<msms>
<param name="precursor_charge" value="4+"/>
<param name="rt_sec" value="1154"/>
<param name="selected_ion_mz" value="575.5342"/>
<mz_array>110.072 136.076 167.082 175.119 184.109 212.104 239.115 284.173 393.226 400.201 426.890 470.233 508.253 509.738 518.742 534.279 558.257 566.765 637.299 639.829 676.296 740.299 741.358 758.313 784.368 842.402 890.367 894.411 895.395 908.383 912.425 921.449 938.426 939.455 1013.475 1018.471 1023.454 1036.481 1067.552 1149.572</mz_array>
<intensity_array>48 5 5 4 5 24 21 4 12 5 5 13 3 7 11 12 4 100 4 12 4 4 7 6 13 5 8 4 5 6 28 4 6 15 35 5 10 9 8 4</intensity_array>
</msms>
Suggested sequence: KYHVYDETIPNPTDENVHK
Certainty: good
PTMs: none | Mass error: +7.0 ppm | Cleavages seen: 6 of 18 | Protein: L-threonine dehydrogenase (C3Y92_00550, A0A4P6HFU0) | Protein positions: 65-83 | Cleavage: one end was not made by the enzyme
Fragment ions: immonium H 110.072; immonium Y 136.076; int. PN-CO 184.109; int. PN 212.104; y2 284.173; int. YHV 400.201; y8++ 470.233; b8-H2O++ 509.738; b8++ 518.742; b9-NH3++ 566.765; y6 741.358; y7 842.402; y8-H2O 921.449; y8 939.455; b8-H2O 1018.471; b8 1036.481; b9 1149.572

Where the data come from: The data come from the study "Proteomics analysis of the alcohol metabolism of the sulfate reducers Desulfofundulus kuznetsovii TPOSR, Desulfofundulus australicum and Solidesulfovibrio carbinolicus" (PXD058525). Sample conditions: material: cells; genotype: wild type; treatment: electron donor: methanol; dose: 20 mM; medium: sulfate basal medium with cobalt and vitamin B12; time: mid-exponential phase. For digestion, trypsin was used. Fragmentation by HCD; spectra measured on Orbitrap Exploris 480.